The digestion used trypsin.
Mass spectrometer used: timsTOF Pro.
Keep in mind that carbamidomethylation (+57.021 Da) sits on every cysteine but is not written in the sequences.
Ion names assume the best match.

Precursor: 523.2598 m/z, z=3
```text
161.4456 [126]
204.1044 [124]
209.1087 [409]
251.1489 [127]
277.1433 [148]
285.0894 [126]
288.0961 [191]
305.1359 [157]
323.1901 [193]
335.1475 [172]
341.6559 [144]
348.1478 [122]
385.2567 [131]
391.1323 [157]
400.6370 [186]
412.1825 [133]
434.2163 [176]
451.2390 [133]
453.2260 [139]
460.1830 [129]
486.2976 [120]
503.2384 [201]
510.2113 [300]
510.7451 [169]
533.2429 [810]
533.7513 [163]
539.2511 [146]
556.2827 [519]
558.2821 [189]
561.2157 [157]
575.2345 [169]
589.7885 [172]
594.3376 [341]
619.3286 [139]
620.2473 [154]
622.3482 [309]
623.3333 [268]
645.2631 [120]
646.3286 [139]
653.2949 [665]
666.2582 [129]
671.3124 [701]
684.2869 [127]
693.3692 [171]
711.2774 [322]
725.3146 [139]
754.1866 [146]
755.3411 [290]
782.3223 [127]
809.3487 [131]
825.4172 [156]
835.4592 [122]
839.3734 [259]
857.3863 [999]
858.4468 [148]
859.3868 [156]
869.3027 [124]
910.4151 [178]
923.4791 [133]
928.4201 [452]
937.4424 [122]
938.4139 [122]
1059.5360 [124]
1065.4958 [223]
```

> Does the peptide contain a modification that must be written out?
No, there is none to report.

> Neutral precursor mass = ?
The value is 1566.758 Da, the product of (m/z − 1.00728) and 3.

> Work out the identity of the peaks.
556.2827 is y5, 671.3124 is y6 +D, 857.3863 is y7 +W, 928.4201 is y8 +A, 1065.4958 is y9 +H, 533.2429 is y9++, 589.7885 is y10++ +I, 646.3286 is y11++ +I, 451.2390 is y4-H2O, 539.2511 is y5-NH3, 653.2949 is y6-H2O, 839.3734 is y7-H2O, 910.4151 is y8-H2O, 693.3692 is b6-H2O, 460.1830 is internal AWDS, 510.2113 is internal HAWD

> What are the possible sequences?
EFIIHAWDSQGHK, 99%

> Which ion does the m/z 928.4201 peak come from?
mz=928.4201; ion=y8; description=the last 8 residues (AWDSQGHK), charge 1+

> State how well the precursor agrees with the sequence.
Calculated m/z: 523.2599; error: -0.2 ppm.

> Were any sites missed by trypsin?
It has none.

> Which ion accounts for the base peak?
m/z 857.3863 is y7: the last 7 residues (WDSQGHK), charge 1+.